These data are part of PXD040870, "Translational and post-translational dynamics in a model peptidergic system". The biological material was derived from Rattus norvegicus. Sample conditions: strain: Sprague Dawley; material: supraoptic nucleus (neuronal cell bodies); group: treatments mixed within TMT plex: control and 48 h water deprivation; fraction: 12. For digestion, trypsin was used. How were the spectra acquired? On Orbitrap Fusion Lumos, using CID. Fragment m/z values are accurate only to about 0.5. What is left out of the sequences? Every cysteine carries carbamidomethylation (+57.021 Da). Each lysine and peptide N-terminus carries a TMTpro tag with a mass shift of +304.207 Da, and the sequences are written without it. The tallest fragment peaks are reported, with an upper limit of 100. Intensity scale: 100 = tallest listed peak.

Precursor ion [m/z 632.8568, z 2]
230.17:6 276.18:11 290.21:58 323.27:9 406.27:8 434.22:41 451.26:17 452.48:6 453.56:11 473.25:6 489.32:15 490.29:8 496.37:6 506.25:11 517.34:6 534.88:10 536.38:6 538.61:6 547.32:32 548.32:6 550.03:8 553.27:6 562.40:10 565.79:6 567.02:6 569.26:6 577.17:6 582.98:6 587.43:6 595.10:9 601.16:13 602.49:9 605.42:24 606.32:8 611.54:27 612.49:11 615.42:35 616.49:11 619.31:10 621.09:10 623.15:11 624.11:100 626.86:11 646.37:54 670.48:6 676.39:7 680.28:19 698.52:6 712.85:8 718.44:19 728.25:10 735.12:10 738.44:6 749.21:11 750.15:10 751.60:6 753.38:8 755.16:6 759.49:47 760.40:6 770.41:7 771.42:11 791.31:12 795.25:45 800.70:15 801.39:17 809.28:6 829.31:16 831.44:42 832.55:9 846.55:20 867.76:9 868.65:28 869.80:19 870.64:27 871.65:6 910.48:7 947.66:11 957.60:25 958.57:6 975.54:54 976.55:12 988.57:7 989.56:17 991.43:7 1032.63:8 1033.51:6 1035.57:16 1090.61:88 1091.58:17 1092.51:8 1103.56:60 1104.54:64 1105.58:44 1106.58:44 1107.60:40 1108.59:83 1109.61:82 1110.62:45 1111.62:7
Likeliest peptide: EIVLSEDR (prob. 0.80); else ELVLSEDR (prob. 0.20)
I/L variants: identical fragment masses.
Fragment annotation for the leading candidate:
m/z 290.21: y2
m/z 506.25: y4
m/z 619.31: y5
m/z 718.44: y6
m/z 831.44: y7
m/z 434.22: b1
m/z 547.32: b2
m/z 646.37: b3
m/z 759.49: b4
m/z 846.55: b5
m/z 975.54: b6
m/z 1090.61: b7
m/z 957.60: b6-H2O
m/z 406.27: a1
m/z 624.11: parent-H2O^2+
m/z 548.32: b2 13C
m/z 760.40: b4 13C
m/z 832.55: y7 13C
m/z 958.57: b6-H2O 13C
m/z 976.55: b6 13C
m/z 1091.58: b7 13C